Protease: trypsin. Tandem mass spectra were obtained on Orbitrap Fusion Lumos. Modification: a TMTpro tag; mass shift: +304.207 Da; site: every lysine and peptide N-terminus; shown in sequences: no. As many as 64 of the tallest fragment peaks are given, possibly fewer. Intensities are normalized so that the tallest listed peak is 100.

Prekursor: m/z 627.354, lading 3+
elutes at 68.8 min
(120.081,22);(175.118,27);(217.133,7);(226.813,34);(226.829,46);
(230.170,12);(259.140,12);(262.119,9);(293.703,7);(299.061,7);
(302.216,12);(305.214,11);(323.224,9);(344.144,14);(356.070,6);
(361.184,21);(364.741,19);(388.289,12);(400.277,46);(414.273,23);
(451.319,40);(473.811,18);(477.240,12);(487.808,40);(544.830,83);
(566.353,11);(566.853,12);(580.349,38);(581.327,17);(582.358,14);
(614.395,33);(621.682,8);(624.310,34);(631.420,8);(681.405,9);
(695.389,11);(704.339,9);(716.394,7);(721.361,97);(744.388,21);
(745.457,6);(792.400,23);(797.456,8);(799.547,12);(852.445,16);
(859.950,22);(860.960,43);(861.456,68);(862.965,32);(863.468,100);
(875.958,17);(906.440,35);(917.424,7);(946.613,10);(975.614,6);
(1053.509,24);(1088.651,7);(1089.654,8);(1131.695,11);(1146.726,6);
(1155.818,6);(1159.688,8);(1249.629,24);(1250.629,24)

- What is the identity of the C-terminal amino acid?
  R (arginine).

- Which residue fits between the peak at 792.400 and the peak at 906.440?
  Gap 114.040: asparagine (N), residue mass 114.043.

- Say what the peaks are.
  175.118  y1 +R
477.240  y4 +SNT
624.310  y5 +F
721.361  y6 +P
361.184  y6^2+
792.400  y7 +A
906.440  y8 +N
1053.509  y9 +F
1249.629  y11 +PV
631.420  b3 +RGI
364.741  b4^2+ +P
414.273  b5^2+ +V
487.808  b6^2+ +F
1088.651  b7 +N
544.830  b7^2+
1159.688  b8 +A
580.349  b8^2+
259.140  y2-NH3
704.339  y6-NH3
614.395  b3-NH3
1131.695  a8
621.682  prec-NH3^3+
262.119  int FN
120.081  imm(F)
305.214  intact tag
1089.654  b7 iso1
1250.629  y11 iso1

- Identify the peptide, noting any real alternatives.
  * RGIPVFNAPFSNTR (prob. 0.99)

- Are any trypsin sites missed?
  Yes: after R1 (1 in all).